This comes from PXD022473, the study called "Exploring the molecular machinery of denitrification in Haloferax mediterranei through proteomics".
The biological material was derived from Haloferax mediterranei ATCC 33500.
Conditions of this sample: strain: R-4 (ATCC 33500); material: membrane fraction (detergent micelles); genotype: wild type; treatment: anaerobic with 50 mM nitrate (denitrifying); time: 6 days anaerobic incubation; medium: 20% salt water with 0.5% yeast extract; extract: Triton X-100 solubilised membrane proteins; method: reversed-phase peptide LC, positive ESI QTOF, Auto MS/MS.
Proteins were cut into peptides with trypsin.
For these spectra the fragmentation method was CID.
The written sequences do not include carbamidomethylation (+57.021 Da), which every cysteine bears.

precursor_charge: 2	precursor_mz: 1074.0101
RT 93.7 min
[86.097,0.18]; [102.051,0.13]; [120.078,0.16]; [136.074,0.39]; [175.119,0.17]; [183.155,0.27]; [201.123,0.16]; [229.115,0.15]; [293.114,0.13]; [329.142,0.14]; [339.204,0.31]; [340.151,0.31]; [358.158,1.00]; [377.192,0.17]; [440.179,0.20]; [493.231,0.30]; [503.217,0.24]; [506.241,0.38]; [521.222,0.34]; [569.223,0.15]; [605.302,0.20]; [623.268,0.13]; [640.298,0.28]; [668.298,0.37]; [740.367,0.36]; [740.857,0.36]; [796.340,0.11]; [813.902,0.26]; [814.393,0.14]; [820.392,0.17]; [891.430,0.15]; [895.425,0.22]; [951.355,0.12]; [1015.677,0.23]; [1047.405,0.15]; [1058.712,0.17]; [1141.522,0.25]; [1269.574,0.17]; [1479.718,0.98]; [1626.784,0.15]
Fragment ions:
175.119 y1 +R
377.192 y3 +AM
506.241 y4 +E
605.302 y5 +V
820.392 y7 +SQ
891.430 y8 +A
1141.522 y10 +SY
1269.574 y11 +Q
1479.718 y13 +PL
740.367 y13++
1626.784 y14 +F
813.902 y14++
895.425 y15++ +Y
229.115 b2 +EV
358.158 b3 +E
521.222 b4 +Y
668.298 b5 +F
340.151 b3-H2O
503.217 b4-H2O
201.123 a2
640.298 a5
440.179 internal EYF
86.097 L/I immonium
120.078 F immonium
136.074 Y immonium
Suggested sequence: EVEYFPLQSYASQVEAMR, 0.99
PTMs: none | Error: +0.7 ppm | Matched intensity: 72% | Bond coverage: 12 of 17 | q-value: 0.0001 | Neutral mass: 2146.006 Da